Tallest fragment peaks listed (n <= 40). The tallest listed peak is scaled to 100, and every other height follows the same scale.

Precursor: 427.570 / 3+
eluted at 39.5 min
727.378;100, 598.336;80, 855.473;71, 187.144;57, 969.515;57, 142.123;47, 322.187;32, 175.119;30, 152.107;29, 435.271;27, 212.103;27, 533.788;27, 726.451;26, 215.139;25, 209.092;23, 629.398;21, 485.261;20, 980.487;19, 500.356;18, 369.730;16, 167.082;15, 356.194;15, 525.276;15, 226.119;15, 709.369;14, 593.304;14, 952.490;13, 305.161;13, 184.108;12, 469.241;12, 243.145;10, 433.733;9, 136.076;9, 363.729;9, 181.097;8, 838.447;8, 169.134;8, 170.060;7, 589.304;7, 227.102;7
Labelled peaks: imm Y 136.076 | y1+ 175.119 | internal PN-CO 184.108 | a2+ 187.144 | internal PN 212.103 | b2+ 215.139 | internal NK 243.145 | y2-NH3+ 305.161 | y2+ 322.187 | y8+++ 356.194 | y3+ 435.271 | internal PNKE 469.241 | y7++ 485.261 | y8-NH3++ 525.276 | y8++ 533.788 | y4+ 598.336 | y5-H2O+ 709.369 | y5+ 727.378 | y6-NH3+ 838.447 | y6+ 855.473 | y7-NH3+ 952.490 | y7+ 969.515
Leading candidate: LTPNKEYIFR (confidence 0.99)
Formula: C60H93N15O16 | Theoretical neutral mass: 1279.6925 Da | Share of listed intensity explained: 69% | Backbone bonds with an ion: 8 of 9 | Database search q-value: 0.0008 | Taxon: Mus musculus

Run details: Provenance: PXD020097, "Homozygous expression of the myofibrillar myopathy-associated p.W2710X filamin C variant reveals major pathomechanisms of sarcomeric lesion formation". The sample was prepared from Mus musculus. Experimental condition: material: soleus muscle fiber sarcoplasm, laser-microdissected; extract: tryptic digest. Enzyme used for proteolysis: trypsin. Which instrument? Q Exactive.